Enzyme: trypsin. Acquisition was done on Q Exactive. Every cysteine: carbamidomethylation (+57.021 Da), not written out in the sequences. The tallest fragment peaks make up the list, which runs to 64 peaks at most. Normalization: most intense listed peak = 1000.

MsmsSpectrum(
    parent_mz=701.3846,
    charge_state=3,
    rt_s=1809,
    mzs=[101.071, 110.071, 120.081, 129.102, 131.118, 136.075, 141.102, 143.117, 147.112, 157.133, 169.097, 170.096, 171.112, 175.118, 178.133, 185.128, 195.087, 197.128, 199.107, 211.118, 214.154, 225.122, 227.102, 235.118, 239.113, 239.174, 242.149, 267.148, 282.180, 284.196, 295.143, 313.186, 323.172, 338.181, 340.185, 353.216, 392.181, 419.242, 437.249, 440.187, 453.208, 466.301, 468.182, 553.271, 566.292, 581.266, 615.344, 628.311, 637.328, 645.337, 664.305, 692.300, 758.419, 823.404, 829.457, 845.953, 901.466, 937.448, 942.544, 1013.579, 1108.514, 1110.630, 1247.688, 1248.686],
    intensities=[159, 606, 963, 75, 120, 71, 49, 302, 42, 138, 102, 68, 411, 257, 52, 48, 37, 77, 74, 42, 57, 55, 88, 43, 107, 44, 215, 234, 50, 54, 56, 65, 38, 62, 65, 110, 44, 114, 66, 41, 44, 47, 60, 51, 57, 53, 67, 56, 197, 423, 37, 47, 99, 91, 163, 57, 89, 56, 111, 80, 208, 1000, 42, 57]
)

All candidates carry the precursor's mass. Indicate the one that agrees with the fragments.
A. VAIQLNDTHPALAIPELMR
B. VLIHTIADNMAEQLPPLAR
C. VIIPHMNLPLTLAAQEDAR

A: VAIQLNDTHPALAIPELMR. A count of matched b and y ions gives 13 for A, 1 for B and 1 for C.

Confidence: firm, 99%
Interpreted peaks: 1110.630: y10 | 110.071: imm. H | 645.337: y5 | 171.112: b2 | 143.117: a2 | 175.118: y1 | 242.149: internal IQ | 829.457: y7 | 101.071: imm. Q | 157.133: internal AI-CO | 419.242: y3 | 942.544: y8 | 353.216: internal PALA | 239.113: internal TH | 169.097: internal PA | 758.419: y6 | 901.466: y16-NH3^2 | 227.102: internal PE | 1013.579: y9 | 199.107: internal PE-CO | 615.344: y11-H2O^2 | 340.185: internal IPE | 313.186: internal AIQ | 468.182: internal NDTH | 845.953: y15^2 | 1248.686: y11 13C | 214.154: internal IQ-CO | 628.311: y5-NH3 | 284.196: b3 | 282.180: internal PAL | 141.102: internal PA-CO | 185.128: internal AI | 466.301: internal PALAI | 235.118: internal HP | 211.118: internal TH-CO | 1247.688: y11 | 323.172: y5^2